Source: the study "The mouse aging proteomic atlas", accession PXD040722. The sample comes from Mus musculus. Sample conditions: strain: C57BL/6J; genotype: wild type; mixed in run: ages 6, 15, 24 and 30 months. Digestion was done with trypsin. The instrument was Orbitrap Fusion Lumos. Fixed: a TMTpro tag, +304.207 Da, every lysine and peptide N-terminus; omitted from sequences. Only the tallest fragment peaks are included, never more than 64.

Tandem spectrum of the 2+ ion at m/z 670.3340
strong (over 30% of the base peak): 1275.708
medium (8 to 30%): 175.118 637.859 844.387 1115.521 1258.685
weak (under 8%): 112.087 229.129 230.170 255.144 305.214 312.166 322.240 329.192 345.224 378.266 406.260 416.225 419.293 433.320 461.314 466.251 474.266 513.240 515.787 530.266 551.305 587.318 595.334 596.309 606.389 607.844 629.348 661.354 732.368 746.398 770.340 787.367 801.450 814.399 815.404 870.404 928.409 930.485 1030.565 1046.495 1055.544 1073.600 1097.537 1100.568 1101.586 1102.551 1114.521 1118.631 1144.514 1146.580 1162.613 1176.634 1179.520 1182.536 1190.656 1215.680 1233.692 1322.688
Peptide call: TM(ox)QENSGPR 0.90
Mods: oxidation on M2; Elemental formula: C47[13C]7H91N15[15N]2O20S; Calculated monoisotopic mass: 1338.6523 Da; Share of listed intensity explained: 12%; Bond coverage: 6 of 8; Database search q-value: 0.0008; Precursor neutral mass: 1338.653 Da; Residues whose order the peaks leave open: Q3-E4, G7-P8
Interpreted peaks: 175.12 is y1 | 329.19 is y3 | 416.23 is y4 | 530.27 is y5 | 787.37 is y7 | 406.26 is b1 | 255.14 is y2-NH3 | 312.17 is y3-NH3 | 513.24 is y5-NH3 | 770.34 is y7-NH3 | 870.40 is y8-CH4SO | 746.40 is b4-CH4SO | 378.27 is a1 | 112.09 is imm(R-NH3) | 305.21 is intact tag